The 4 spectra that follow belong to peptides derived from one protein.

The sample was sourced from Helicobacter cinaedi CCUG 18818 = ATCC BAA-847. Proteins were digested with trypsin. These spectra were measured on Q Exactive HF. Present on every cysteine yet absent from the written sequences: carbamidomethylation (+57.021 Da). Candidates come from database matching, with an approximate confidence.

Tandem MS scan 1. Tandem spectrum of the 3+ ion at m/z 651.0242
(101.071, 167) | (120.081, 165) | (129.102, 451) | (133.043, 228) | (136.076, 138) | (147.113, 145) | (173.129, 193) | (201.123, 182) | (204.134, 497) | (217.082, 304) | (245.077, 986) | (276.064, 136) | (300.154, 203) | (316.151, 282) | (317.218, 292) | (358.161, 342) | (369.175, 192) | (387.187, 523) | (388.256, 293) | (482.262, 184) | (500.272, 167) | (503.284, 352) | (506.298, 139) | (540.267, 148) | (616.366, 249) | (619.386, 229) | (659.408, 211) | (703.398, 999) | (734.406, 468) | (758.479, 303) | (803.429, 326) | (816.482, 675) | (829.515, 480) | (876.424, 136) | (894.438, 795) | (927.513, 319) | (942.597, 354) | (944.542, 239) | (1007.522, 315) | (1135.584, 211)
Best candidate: KLYTLDCIQISIDAIGK, near certain, 99%
Annotated peaks:
ion	m/z
immonium Q	101.071
y1-H2O	129.102
immonium C(cam)	133.043
immonium Y	136.076
y1	147.113
internal IS-CO	173.129
internal IS	201.123
y2	204.134
internal DC	276.064
internal IDA	300.154
internal SID	316.151
y3	317.218
internal SIDA	387.187
y4	388.256
y5	503.284
b4	506.298
y6	616.366
b5	619.386
y7	703.398
b6	734.406
y8	816.482
b7-H2O	876.424
b7	894.438
y9-NH3	927.513
y9	944.542
b8	1007.522
b9	1135.584

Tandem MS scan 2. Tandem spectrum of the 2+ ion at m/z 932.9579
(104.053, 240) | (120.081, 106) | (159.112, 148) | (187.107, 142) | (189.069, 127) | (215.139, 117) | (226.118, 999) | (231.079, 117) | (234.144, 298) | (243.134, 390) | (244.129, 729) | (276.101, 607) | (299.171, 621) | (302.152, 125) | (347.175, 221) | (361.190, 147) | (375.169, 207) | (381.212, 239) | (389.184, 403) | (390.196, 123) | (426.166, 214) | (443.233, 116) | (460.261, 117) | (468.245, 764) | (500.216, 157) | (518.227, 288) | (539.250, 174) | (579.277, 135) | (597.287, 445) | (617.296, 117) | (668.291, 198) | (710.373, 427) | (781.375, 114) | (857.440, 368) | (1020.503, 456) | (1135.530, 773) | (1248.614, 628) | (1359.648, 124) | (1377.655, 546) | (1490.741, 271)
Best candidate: VSGMLEIDYFLESFSK, near certain, 99%
Annotated peaks:
ion	m/z
immonium M	104.053
immonium F	120.081
a2	159.112
b2	187.107
internal GM	189.069
internal LE-CO	215.139
b3-H2O	226.118
y2	234.144
internal LE	243.134
b3	244.129
internal SGM	276.101
internal GML	302.152
a4	347.175
b4	375.169
y3	381.212
internal SGML	389.184
internal DYF	426.166
y4	468.245
internal IDYF	539.250
y5-H2O	579.277
y5	597.287
b6	617.296
y6	710.373
y7	857.440
y8	1020.503
y9	1135.530
y10	1248.614
y11-H2O	1359.648
y11	1377.655
y12	1490.741

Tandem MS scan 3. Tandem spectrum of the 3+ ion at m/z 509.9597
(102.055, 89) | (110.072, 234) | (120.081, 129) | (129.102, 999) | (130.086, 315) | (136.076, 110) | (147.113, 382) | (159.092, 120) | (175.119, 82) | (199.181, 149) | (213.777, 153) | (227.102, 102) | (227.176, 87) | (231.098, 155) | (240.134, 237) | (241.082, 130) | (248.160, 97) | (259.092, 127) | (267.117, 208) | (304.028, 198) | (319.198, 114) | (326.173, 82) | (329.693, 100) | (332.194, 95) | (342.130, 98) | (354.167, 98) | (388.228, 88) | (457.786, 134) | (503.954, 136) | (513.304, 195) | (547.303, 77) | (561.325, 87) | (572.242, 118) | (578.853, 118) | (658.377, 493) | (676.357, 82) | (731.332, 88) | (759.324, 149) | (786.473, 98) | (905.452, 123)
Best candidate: EELIEKKPELATK, near certain, 99%
Annotated peaks:
ion	m/z
a1	102.055
y1-H2O	129.102
y1-NH3	130.086
y1	147.113
internal LI-CO	199.181
internal PE	227.102
internal LI	227.176
a2	231.098
b2-H2O	241.082
y2	248.160
b2	259.092
y3	319.198
y6^2	329.693
b3-H2O	354.167
y8^2	457.786
precursor-H2O^3	503.954
y9-H2O^2	513.304
y5	561.325
y10^2	578.853
y6	658.377
y7	786.473

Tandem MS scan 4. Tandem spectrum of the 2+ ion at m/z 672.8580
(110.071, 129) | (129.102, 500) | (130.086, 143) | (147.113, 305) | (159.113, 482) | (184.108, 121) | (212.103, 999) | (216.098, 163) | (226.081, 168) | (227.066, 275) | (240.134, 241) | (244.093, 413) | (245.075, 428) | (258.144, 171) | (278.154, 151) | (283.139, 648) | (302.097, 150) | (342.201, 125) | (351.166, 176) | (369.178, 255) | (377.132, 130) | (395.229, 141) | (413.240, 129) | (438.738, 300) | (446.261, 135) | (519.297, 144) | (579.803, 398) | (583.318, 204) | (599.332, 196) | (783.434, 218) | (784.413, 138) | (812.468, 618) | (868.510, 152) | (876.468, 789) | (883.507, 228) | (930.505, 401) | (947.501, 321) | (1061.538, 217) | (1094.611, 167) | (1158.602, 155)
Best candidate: SVPNAPM[Oxidation]LGALMK, near certain, 99%
Annotated peaks:
ion	m/z
y1-H2O	129.102
y1-NH3	130.086
y1	147.113
a2	159.113
y2	278.154
internal PNA	283.139
y8^2	438.738
y5	519.297
y11^2	579.803
y8-CH4SO	812.468
y8	876.468
y9-CH4SO	883.507
y9	947.501
y11	1158.602

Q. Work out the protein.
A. Pyruvate flavodoxin oxidoreductase subunit gamma (HCBAA847_0403, A0AAI8QGE1).

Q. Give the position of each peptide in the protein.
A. EELIEKKPELATK (102-114), KLYTLDCIQISIDAIGK (115-131), SVPNAPMLGALMK (132-144), VSGMLEIDYFLESFSK (145-160).

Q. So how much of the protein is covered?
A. 32% of the sequence (59 out of 186 residues).